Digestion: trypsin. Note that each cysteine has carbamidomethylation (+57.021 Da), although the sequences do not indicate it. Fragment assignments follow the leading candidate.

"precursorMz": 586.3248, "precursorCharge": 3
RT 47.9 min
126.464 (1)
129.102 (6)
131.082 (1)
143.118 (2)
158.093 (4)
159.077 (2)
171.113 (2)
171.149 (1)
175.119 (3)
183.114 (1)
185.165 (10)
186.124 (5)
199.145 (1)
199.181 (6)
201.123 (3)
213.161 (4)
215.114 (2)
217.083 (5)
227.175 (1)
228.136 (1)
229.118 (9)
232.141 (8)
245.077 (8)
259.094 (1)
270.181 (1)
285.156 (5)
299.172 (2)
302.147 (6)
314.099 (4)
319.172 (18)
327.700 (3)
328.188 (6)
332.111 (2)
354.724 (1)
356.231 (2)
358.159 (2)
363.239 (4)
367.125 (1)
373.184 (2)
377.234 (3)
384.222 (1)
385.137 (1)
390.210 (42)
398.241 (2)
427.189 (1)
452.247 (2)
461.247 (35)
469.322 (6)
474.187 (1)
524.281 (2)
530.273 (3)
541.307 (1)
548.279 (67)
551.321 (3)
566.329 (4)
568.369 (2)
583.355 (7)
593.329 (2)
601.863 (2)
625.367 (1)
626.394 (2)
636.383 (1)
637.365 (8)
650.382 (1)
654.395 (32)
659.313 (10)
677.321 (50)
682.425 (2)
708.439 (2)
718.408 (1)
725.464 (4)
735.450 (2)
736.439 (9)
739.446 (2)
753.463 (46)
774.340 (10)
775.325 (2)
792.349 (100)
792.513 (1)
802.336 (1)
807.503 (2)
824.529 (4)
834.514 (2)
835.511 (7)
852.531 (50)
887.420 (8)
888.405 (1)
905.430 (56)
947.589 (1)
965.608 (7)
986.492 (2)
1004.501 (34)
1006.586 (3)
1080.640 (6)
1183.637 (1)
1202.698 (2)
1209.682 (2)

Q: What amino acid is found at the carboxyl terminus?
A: Arginine (R).

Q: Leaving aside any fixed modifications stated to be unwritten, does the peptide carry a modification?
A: None.

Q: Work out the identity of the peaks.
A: y8+ 792.35, y6+ 548.28, y9+ 905.43, b9+ 852.53, y7+ 677.32, b8+ 753.46, y4+ 390.21, y5+ 461.25, y10+ 1004.50, b7+ 654.40, y3+ 319.17, y7-H2O+ 659.31, y8-H2O+ 774.34, int. VI-CO 185.17, b8-NH3+ 736.44, int. ID 229.12, int. DE 245.08, y2+ 232.14, b7-NH3+ 637.37, y9-H2O+ 887.42, b9-NH3+ 835.51, b6+ 583.36, b10+ 965.61, int. LL-CO 199.18, int. VID 328.19, b11+ 1080.64, y3-NH3+ 302.15, b2+ 186.12, int. ES 217.08, int. NAV 285.16, int. VI 213.16, int. DES-H2O 314.10, y1-NH3+ 158.09, b6-NH3+ 566.33, a8+ 725.46, int. ID-CO 201.12, b7++ 327.70, y1+ 175.12, y6-H2O+ 530.27, b8++ 377.23, y10-H2O+ 986.49, y2-NH3+ 215.11, b8-H2O+ 735.45, y8-NH3+ 775.33, int. IDE 358.16, int. LNA 299.17, int. GL-CO 143.12, int. GL 171.11, int. SA 159.08, int. GLLN 398.24, int. DES 332.11, b9-H2O+ 834.51, y4-NH3+ 373.18, b4+ 356.23, b12+ 1209.68, b7-H2O+ 636.38, int. VV-CO 171.15, int. VV 199.15, y9-NH3+ 888.41, int. LN 228.14, int. NAVV 384.22, int. LL 227.18, int. AVV 270.18, int. SA-CO 131.08

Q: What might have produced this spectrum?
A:
#1 GKGLLNAVVIDESAASGR [98%]

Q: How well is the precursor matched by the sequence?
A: With a calculated m/z of 586.3232, the error comes to +2.6 ppm.